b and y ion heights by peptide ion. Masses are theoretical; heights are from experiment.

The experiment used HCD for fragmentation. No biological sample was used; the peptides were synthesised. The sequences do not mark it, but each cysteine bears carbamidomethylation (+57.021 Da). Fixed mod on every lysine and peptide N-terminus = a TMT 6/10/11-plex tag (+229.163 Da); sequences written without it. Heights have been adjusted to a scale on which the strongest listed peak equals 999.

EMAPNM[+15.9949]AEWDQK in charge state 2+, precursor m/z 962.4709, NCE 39
359.213 / 929 "b1"
376.276 / 430 "y1"
490.253 / 999 "b2"
504.334 / 879 "y2"
561.290 / 859 "b3"
619.361 / 230 "y3"
658.343 / 40 "b4"
682.329 / 10 "y9^2+"
772.386 / 140 "b5"
805.441 / 240 "y4"
934.483 / 100 "y5"
1005.520 / 100 "y6"
1119.501 / 10 "b8"
1363.651 / 20 "y9"

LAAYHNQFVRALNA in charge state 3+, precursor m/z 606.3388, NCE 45
204.098 / 20 "y2"
343.254 / 260 "b1"
393.229 / 70 "b5^2+"
414.291 / 599 "b2"
450.250 / 100 "b6^2+"
485.328 / 999 "b3"
514.280 / 90 "b7^2+"
544.320 / 50 "y5"
587.814 / 20 "b8^2+"
643.389 / 60 "y6"
648.392 / 470 "b4"
715.399 / 30 "b10^2+"
785.451 / 40 "b5"
790.457 / 90 "y7"
918.516 / 70 "y8"
1032.558 / 90 "y9"

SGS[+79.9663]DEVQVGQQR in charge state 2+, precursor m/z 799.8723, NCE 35
175.119 / 889 "y1"
303.178 / 200 "y2"
317.202 / 410 "b1"
374.224 / 300 "b2"
431.236 / 100 "y3"
488.258 / 539 "y4"
541.222 / 40 "b3"
587.326 / 340 "y5"
656.249 / 280 "b4"
715.385 / 390 "y6"
785.292 / 190 "b5"
814.453 / 519 "y7"
884.360 / 210 "b6"
943.496 / 999 "y8"
1012.419 / 190 "b7"
1058.522 / 380 "y9"
1111.487 / 50 "b8"
1296.567 / 50 "b10"
1424.626 / 50 "b11"

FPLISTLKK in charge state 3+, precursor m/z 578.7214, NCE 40
367.270 / 30 "y2^2+"
376.276 / 200 "y1"
377.239 / 739 "b1"
423.812 / 50 "y3^2+"
474.291 / 30 "b2"
474.336 / 50 "y4^2+"
517.852 / 190 "y5^2+"
574.394 / 200 "y6^2+"
587.375 / 160 "b3"
630.936 / 100 "y7^2+"
679.463 / 999 "y8^2+"
700.460 / 100 "b4"
733.534 / 110 "y2"
787.492 / 50 "b5"
846.618 / 60 "y3"
888.539 / 30 "b6"
947.665 / 70 "y4"
1001.623 / 40 "b7"
1034.697 / 230 "y5"
1147.781 / 90 "y6"
1260.865 / 30 "y7"
1357.918 / 20 "y8"

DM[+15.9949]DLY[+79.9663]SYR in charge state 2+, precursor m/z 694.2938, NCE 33
175.119 / 999 "y1"
338.182 / 180 "y2"
345.197 / 759 "b1"
425.214 / 110 "y3"
492.233 / 80 "b2"
607.260 / 529 "b3"
668.244 / 90 "y4"
720.344 / 180 "b4"
781.328 / 709 "y5"
896.355 / 120 "y6"
963.373 / 90 "b5"
1043.390 / 80 "y7"
1050.405 / 80 "b6"
1213.469 / 80 "b7"

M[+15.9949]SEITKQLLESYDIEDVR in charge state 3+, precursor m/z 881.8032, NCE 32
175.119 / 108 "y1"
274.187 / 999 "y2"
377.206 / 54 "b1"
389.214 / 54 "y3"
582.839 / 54 "b6^2+"
631.341 / 189 "y5"
646.868 / 54 "b7^2+"
703.410 / 54 "b8^2+"
759.952 / 81 "b9^2+"
824.473 / 81 "b10^2+"
996.463 / 54 "y8"
1007.034 / 108 "b13^2+"
1026.065 / 54 "y15^2+"
1090.586 / 27 "y16^2+"
1134.102 / 27 "y17^2+"
1185.611 / 135 "b16^2+"
1238.590 / 27 "y10"

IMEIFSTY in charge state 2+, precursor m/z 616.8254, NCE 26
182.081 / 300 "y1"
283.129 / 400 "y2"
370.161 / 90 "y3"
474.295 / 60 "b2"
603.337 / 330 "b3"
716.421 / 999 "b4"
863.490 / 969 "b5"
950.522 / 559 "b6"
1051.570 / 150 "b7"

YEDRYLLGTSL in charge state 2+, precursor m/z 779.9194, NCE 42
132.102 / 333 "y1"
219.134 / 708 "y2"
320.182 / 55 "y3"
393.234 / 472 "b1"
478.737 / 180 "b5^2+"
522.276 / 583 "b2"
535.279 / 166 "b6^2+"
591.821 / 153 "b7^2+"
620.332 / 222 "b8^2+"
637.303 / 999 "b3"
670.856 / 97 "b9^2+"
714.372 / 125 "b10^2+"
793.404 / 97 "b4"
922.536 / 694 "y8"
1037.563 / 347 "y9"
1069.552 / 69 "b6"
1166.605 / 153 "y10"
1182.636 / 55 "b7"